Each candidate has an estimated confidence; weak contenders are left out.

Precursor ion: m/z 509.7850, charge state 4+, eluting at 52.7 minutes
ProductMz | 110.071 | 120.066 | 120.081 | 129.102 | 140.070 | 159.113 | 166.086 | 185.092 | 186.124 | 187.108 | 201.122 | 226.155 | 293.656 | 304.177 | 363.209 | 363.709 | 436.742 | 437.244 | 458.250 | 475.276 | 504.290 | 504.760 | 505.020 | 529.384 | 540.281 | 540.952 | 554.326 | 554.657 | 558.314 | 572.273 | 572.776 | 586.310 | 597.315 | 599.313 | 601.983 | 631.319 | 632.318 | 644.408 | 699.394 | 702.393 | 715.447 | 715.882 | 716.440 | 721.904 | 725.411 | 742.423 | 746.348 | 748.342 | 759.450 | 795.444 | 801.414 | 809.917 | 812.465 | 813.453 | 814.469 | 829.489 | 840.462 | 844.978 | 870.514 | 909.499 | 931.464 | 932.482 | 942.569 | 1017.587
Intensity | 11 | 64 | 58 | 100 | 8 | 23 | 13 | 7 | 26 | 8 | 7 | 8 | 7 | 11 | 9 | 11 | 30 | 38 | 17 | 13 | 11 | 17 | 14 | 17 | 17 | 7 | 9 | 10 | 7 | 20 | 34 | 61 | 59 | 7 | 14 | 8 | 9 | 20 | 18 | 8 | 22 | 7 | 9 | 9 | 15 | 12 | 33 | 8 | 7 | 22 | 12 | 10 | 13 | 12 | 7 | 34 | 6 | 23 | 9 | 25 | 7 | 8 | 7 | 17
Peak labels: y1 120.066; b2 187.108; b7 742.423; b8 870.514; b9 1017.587; b13^2+ 721.904; b14^2+ 795.444; b15^2+ 844.978; b16^2+ 909.499; y2-H2O 201.122; a2 159.113; imm F 120.081
Putative peptide: SVARLSQKFPKAEFVEVT
Confidence in the match: 99%
Alternatives: n/a
Mods: none; Elemental formula: C93H150N24O27; Theoretical neutral mass: 2035.1102 Da; Cleavages seen: 9 of 17; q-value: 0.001
Probably co-isolated: RFPGQLNADLRKL/3 at m/z 509.96, with b2 304.177; b4 458.250; y4 529.384; b5 586.310; y5 644.408; b6 699.394; y6 715.447; y7 829.489; y8 942.569

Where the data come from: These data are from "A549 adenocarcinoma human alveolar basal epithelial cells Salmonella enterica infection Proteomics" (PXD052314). Organisms in this study: Escherichia coli and Homo sapiens. Experimental condition: strain: A549; material: cells. No enzymatic digestion preceded the measurement of these peptides. Note that the data were acquired on Orbitrap Exploris 480 with HCD fragmentation.